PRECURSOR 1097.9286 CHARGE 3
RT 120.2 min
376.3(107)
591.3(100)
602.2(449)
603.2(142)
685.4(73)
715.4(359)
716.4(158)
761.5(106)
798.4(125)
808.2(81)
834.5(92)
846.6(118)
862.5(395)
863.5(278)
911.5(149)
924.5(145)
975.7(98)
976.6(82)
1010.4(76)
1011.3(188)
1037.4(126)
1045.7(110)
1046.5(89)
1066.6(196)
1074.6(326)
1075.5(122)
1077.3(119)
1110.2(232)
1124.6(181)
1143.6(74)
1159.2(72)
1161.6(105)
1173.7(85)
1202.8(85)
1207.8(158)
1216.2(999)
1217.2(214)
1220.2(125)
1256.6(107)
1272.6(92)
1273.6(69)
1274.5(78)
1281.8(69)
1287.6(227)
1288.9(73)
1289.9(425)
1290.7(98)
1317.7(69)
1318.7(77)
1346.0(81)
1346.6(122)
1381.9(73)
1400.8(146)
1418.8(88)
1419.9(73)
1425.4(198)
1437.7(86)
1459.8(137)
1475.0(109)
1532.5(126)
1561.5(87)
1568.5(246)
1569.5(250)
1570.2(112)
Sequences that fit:
1) (tmt)-DVSALFPDVVNC(nem)MQTDNLELK(tmt)K(tmt) (0.99)
Formula: C137[13C]12H242N31[15N]3O44S2
Precursor error: +4.3 ppm
Bonds covered: 13 of 21
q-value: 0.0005
Measured neutral mass: 3290.764 Da
Residues the ladder does not order: D1-A4, P7-D8, N11-C12, M13-Q14, N17-L18, L20-K21
Identified fragments:
376.3(107) <y1>
591.3(100) <?>
602.2(449) <b4 or y6++>
603.2(142) <?>
685.4(73) <?>
715.4(359) <b5>
716.4(158) <b5 isotope>
761.5(106) <?>
798.4(125) <?>
808.2(81) <b12++>
834.5(92) <a6>
846.6(118) <y3>
862.5(395) <b6>
863.5(278) <b6 isotope>
911.5(149) <?>
924.5(145) <?>
975.7(98) <y4>
976.6(82) <?>
1010.4(76) <y12++>
1011.3(188) <?>
1037.4(126) <?>
1045.7(110) <b16++>
1046.5(89) <?>
1066.6(196) <?>
1074.6(326) <b8>
1075.5(122) <b8 isotope>
1077.3(119) <?>
1110.2(232) <?>
1124.6(181) <?>
1143.6(74) <?>
1159.2(72) <b18++>
1161.6(105) <?>
1173.7(85) <b9>
1202.8(85) <y6>
1207.8(158) <?>
1216.2(999) <?>
1217.2(214) <?>
1220.2(125) <?>
1256.6(107) <?>
1272.6(92) <b10>
1273.6(69) <b10 isotope>
1274.5(78) <?>
1281.8(69) <?>
1287.6(227) <?>
1288.9(73) <y17++>
1289.9(425) <?>
1290.7(98) <?>
1317.7(69) <y7>
1318.7(77) <?>
1346.0(81) <y18++>
1346.6(122) <?>
1381.9(73) <?>
1400.8(146) <?>
1418.8(88) <y8>
1419.9(73) <y8 isotope>
1425.4(198) <?>
1437.7(86) <?>
1459.8(137) <?>
1475.0(109) <?>
1532.5(126) <?>
1561.5(87) <?>
1568.5(246) <?>
1569.5(250) <?>
1570.2(112) <?>

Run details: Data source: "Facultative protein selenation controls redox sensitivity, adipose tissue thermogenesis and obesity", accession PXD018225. The sample was obtained from Mus musculus. Digestion protease: trypsin. The instrument was LTQ Orbitrap Velos, and the fragmentation method was CID. Expect fragment mass errors of up to 0.5 m/z.